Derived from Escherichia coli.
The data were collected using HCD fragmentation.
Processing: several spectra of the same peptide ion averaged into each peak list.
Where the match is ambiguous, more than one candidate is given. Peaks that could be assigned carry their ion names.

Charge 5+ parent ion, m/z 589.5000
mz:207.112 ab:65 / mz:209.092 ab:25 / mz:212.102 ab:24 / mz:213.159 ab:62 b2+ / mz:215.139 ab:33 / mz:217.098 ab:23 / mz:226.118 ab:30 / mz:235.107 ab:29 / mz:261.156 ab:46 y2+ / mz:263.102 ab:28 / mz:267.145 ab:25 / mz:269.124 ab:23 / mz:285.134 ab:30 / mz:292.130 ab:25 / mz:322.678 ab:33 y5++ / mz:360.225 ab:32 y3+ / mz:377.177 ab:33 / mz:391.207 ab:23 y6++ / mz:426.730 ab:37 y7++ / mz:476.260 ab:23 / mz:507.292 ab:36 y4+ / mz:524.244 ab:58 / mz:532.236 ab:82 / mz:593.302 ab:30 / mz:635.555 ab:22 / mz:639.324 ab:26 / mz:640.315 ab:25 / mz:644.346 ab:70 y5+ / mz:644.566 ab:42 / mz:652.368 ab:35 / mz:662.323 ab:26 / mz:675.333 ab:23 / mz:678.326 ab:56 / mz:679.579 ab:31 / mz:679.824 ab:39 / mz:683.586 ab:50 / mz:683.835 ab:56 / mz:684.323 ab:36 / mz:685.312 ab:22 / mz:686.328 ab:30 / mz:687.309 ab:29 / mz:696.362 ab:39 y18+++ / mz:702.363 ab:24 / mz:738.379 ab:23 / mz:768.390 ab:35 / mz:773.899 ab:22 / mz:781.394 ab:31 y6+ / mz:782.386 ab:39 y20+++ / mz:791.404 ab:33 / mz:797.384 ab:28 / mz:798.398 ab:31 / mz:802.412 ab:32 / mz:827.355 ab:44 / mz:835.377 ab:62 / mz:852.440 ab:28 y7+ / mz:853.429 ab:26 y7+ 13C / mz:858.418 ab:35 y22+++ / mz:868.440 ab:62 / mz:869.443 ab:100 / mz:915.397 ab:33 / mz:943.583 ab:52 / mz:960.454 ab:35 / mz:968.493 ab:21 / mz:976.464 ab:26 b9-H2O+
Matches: {"VLSANNEEHEAERVTGELIAHHFVNK": "90%"}
Modified residues: none; Chemical formula: C127H199N39O42; Calculated mass: 2942.4635 Da; Explained intensity: 24%